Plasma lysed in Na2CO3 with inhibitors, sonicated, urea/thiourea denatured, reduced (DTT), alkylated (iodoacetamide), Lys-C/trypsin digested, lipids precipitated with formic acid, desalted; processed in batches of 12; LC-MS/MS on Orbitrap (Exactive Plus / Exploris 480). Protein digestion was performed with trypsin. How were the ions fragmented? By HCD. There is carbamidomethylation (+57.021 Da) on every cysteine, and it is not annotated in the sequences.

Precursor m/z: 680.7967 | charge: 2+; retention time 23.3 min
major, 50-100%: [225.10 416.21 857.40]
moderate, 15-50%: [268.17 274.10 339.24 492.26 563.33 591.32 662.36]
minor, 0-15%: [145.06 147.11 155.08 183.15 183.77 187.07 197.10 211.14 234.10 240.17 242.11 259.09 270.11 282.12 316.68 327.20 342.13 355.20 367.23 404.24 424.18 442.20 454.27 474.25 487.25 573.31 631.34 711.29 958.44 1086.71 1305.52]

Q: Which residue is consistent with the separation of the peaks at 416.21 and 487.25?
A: The peaks are 71.04 apart, matching alanine (A) with residue mass 71.04.

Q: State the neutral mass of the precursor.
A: Neutral mass = 2 × (m/z − 1.00728) = 1359.579 Da.

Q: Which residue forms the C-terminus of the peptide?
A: Lysine, K.

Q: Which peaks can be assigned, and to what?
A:
416.21 → y_4
857.40 → y_9
274.10 → b_3
145.06 → b_2
487.25 → y_5
147.11 → y_1
242.11 → int PGS
958.44 → y_10
270.11 → int PGD

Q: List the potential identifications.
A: SGEETPGSEAPGDK
Reliability: 99%